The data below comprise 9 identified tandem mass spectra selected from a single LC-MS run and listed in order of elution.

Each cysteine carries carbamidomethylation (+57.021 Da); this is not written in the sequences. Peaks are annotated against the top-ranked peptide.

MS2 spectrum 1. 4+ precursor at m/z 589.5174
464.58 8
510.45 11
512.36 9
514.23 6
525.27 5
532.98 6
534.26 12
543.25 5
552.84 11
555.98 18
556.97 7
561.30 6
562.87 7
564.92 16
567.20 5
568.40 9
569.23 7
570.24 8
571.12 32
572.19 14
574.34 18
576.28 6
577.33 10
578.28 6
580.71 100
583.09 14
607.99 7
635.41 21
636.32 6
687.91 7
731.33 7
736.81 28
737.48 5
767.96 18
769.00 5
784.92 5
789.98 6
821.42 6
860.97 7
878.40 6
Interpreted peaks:
534.26 → y5
635.41 → y6
821.42 → y7
789.98 → y13^2
736.81 → y18^3
543.25 → b4
510.45 → b8^2
687.91 → b11^2
767.96 → b12^2
512.36 → b12^3
860.97 → b13^2
574.34 → b13^3
525.27 → b4-H2O
636.32 → y6+i
Potential peptides: {"M(+15.99)HEEAYNKLNQCWTTTQGK": "firm, 99%"}

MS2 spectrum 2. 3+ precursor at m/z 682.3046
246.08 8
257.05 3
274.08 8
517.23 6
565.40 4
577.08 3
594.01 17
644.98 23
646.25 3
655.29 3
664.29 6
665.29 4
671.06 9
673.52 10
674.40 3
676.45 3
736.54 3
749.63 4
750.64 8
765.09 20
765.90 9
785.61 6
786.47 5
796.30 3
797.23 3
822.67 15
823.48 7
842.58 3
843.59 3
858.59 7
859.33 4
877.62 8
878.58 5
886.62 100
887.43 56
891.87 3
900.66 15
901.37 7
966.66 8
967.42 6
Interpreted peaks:
796.30 → y7
565.40 → y10^2
594.01 → y11^2
736.54 → y13^2
765.09 → y14^2
822.67 → y15^2
886.62 → y17^2
966.66 → y18^2
644.98 → y18^3
274.08 → b2
517.23 → b5
673.52 → b7
859.33 → b8
900.66 → b17^2
655.29 → b7-H2O
246.08 → y2 or a2
676.45 → p-H2O^3
674.40 → b7+i
Potential peptides: {"LCGADGVWGPVHSSCTDAR": "firm, 99%"}

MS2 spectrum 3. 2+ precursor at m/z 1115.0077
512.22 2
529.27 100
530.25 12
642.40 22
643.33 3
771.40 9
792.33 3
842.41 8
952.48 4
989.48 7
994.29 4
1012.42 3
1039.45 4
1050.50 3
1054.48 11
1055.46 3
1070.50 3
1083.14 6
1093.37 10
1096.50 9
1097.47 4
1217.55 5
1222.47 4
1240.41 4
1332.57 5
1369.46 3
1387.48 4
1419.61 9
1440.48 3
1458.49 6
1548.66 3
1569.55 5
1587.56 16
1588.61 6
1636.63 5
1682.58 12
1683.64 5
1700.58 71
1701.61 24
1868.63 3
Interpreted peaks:
529.27 → y5
642.40 → y6
771.40 → y7
842.41 → y8
989.48 → y9
1217.55 → y11
1332.57 → y12
1419.61 → y13
1548.66 → y14
1050.50 → y18^2
1012.42 → b8
1240.41 → b10
1387.48 → b11
1458.49 → b12
1587.56 → b13
1700.58 → b14
1868.63 → b16
512.22 → y5-NH3
792.33 → b6-H2O
994.29 → b8-H2O
1093.37 → b9-H2O
1222.47 → b10-H2O
1369.46 → b11-H2O
1440.48 → b12-H2O
1569.55 → b13-H2O
1682.58 → b14-H2O
530.25 → y5+i
643.33 → y6+i
1588.61 → b13+i
1701.61 → b14+i
Potential peptides: {"EYLM(+15.99)QESDVEM(+15.99)AEIPASVR": "firm, 99%"}

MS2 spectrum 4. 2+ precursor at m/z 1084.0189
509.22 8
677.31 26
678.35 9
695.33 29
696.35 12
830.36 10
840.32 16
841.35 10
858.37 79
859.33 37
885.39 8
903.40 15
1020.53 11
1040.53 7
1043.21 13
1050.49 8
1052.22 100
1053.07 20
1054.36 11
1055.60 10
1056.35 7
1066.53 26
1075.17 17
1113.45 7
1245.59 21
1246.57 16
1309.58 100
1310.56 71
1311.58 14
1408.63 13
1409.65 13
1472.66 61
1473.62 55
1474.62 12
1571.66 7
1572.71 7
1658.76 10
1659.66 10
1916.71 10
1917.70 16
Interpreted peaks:
1113.45 → y9
1309.58 → y11
1472.66 → y12
1571.66 → y13
1658.76 → y14
1916.71 → y16
509.22 → b4
695.33 → b6
858.37 → b7
1054.36 → b9
885.39 → y15-H2O^2
677.31 → b6-H2O
840.32 → b7-H2O
830.36 → a7
1075.17 → p-H2O^2
678.35 → b6-H2O+i
696.35 → b6+i
841.35 → b7-H2O+i
859.33 → b7+i
1310.56 → y11+i
1473.62 → y12+i
1572.71 → y13+i
1659.66 → y14+i
Potential peptides: {"HLEESVYPVM(+15.99)TEEEFALK": "good, 90%"}

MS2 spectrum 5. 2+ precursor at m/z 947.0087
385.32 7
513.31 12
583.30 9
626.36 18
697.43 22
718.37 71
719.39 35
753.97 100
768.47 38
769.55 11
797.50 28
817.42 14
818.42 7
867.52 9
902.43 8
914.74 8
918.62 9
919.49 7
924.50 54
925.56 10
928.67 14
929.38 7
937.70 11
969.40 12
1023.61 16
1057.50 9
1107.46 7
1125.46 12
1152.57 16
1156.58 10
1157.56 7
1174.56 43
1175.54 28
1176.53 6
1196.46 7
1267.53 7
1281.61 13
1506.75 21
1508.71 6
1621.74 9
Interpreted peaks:
385.32 → y3
513.31 → y4
626.36 → y5
697.43 → y6
768.47 → y7
867.52 → y8
924.50 → y9
1023.61 → y10
1152.57 → y11
1281.61 → y12
1506.75 → y15
753.97 → y15^2
797.50 → y16^2
969.40 → b10
1125.46 → b12
1196.46 → b13
1267.53 → b14
1508.71 → b16
1621.74 → b17
1107.46 → b12-H2O
937.70 → p-H2O^2
769.55 → y7+i
925.56 → y9+i
Potential peptides: {"EGLSPGAEEVGVAALQLPR": "firm, 99%"}

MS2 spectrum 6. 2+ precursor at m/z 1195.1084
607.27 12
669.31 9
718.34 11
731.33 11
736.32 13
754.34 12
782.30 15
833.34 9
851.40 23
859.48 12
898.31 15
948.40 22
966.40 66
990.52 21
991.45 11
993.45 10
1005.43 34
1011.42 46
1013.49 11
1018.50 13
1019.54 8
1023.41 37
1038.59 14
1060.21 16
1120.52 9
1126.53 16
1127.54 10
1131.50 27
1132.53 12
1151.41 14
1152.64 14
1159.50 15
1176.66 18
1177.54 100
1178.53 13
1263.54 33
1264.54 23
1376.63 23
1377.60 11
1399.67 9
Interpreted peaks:
731.33 → y6
859.48 → y7
990.52 → y8
1176.66 → y9
1263.54 → y10
1376.63 → y11
1013.49 → b8
1126.53 → b9
1399.67 → b11
1159.50 → y9-NH3
754.34 → b6-H2O
991.45 → y8+i
1127.54 → b9+i
1264.54 → y10+i
1377.60 → y11+i
Potential peptides: {"IQELQCQILSWMQSQQQIK": "good, 90%"}

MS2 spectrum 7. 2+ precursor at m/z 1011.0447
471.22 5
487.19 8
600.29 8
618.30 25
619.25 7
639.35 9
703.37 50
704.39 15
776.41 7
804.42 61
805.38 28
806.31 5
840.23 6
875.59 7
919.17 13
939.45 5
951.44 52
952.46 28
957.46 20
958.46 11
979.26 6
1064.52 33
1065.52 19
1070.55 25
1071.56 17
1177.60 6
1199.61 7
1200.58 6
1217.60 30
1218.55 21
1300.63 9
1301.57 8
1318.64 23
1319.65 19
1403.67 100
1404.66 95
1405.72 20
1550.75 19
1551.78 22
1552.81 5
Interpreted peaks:
703.37 → y6
804.42 → y7
951.44 → y8
1064.52 → y9
1177.60 → y10
1403.67 → y12
1550.75 → y13
776.41 → y13^2
840.23 → y14^2
875.59 → y15^2
919.17 → y16^2
471.22 → b5
618.30 → b6
957.46 → b9
1070.55 → b10
1217.60 → b11
1318.64 → b12
600.29 → b6-H2O
939.45 → b9-H2O
1199.61 → b11-H2O
1300.63 → b12-H2O
619.25 → b6+i
704.39 → y6+i
805.38 → y7+i
952.46 → y8+i
958.46 → b9+i
1065.52 → y9+i
1071.56 → b10+i
1218.55 → b11+i
1319.65 → b12+i
1404.66 → y12+i
1551.78 → y13+i
Potential peptides: {"AISAQFPELLFTPM(+15.99)QAIK": "firm, 99%"}

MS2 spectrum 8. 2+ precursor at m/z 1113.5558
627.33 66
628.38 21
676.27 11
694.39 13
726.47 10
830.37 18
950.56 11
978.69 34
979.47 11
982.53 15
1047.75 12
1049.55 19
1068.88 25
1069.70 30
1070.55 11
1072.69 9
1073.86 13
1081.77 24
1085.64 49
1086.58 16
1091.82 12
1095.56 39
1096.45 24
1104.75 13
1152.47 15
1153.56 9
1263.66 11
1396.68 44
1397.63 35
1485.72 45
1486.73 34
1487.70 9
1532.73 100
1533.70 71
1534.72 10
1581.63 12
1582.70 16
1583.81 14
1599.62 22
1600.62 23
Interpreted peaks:
627.33 → y5
726.47 → y6
1047.75 → y9
1263.66 → y11
1532.73 → y14
694.39 → b5
1599.62 → b14
676.27 → b5-H2O
1581.63 → b14-H2O
1104.75 → p-H2O^2
628.38 → y5+i
1533.70 → y14+i
1600.62 → b14+i
Potential peptides: {"FWCSLPTADTSSFVPLELR": "good, 90%"}

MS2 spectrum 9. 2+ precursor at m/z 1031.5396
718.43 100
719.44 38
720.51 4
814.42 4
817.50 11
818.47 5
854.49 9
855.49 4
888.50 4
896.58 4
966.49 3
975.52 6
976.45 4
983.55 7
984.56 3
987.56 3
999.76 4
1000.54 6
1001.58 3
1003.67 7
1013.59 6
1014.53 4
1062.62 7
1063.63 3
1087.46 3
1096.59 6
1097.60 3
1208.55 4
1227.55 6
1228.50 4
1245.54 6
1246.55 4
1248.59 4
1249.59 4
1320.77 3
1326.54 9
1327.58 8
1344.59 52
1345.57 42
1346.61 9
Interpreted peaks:
718.43 → y6
817.50 → y7
888.50 → y8
975.52 → y9
1062.62 → y10
1248.59 → y11
814.42 → b8
1000.54 → b9
1087.46 → b10
1245.54 → b12
1344.59 → b13
983.55 → b9-NH3
1227.55 → b12-H2O
1326.54 → b13-H2O
719.44 → y6+i
818.47 → y7+i
976.45 → y9+i
984.56 → b9-NH3+i
1001.58 → b9+i
1063.63 → y10+i
1246.55 → b12+i
1249.59 → y11+i
1345.57 → b13+i
Potential peptides: {"AVEMALQAWSSAVPLSFVR": "good, 90%"}

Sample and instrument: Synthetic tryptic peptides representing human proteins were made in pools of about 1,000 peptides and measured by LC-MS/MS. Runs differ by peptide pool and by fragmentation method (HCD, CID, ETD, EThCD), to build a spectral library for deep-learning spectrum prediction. Fragmentation by CID; spectra measured on Orbitrap Fusion ETD. Low-resolution MS/MS; allow 0.5 m/z on fragment masses. No biological sample was used; the peptides were synthesised.